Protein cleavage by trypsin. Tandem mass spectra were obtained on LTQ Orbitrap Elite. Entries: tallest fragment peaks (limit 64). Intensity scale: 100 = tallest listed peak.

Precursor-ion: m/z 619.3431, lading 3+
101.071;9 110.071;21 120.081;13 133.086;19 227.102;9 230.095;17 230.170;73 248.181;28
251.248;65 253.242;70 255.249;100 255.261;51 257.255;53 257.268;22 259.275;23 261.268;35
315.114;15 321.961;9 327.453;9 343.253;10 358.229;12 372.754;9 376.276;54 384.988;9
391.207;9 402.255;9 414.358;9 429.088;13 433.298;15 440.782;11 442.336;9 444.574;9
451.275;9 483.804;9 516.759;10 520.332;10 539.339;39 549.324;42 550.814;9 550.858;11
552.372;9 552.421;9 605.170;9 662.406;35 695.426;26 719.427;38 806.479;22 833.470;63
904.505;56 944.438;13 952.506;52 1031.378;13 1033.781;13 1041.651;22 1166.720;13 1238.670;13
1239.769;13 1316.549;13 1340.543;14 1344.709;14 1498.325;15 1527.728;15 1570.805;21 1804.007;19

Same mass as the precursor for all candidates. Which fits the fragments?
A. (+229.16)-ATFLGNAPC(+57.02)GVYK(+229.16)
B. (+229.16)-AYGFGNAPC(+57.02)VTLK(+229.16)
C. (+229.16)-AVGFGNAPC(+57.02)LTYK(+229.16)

A

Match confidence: confident, 99%
Fragment annotation: immonium F = 120.081 | tag ion = 230.170 | int PC(+57.02)G = 315.114 | y1 = 376.276 | b2 = 402.255 | y2 = 539.339 | b3 = 549.324 | b4 = 662.406 | y4 = 695.426 | b5 = 719.427 | b6 = 833.470 | b7 = 904.505 | y6 = 952.506